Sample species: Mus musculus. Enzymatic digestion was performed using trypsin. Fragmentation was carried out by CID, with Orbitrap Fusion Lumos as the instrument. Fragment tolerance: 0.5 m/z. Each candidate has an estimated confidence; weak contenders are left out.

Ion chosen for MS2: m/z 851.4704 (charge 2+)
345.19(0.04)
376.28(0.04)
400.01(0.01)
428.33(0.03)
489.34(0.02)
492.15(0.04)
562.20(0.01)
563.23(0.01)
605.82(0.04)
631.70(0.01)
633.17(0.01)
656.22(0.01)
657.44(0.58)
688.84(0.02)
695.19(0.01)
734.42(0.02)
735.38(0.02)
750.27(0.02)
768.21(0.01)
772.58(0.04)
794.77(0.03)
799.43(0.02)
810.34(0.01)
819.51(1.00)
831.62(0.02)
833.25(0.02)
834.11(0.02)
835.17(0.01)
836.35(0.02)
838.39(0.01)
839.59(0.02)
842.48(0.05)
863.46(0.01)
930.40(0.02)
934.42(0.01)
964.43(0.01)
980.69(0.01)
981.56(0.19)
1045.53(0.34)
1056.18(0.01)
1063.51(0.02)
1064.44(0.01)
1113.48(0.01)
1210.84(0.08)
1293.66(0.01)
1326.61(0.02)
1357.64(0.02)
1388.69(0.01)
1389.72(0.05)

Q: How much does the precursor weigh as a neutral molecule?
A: 1700.926 Da. Working: subtract the proton mass 1.00728 from the m/z, then multiply by 2.

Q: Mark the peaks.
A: 376.28 (y1 +K(tmt)) | 489.34 (y2 +L) | 657.44 (y4 +PA) | 772.58 (y5 +D) | 1210.84 (y9) | 605.82 (y9^2) | 345.19 (b1 +(tmt)-D) | 492.15 (b2 +M(ox)) | 799.43 (b5 +PPL) | 1045.53 (b7 +MD) | 1326.61 (b10 +PAL) | 842.48 (precursor-H2O^2)

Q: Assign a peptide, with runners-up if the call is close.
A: {"(tmt)-DM(ox)PPLMDPALK(tmt)": "99%"}

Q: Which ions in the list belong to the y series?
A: y1, y2, y4, y5 and y9.

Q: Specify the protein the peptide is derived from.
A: Glutathione S-transferase theta-3 (Gstt3, Q99L20), residues 219 to 229.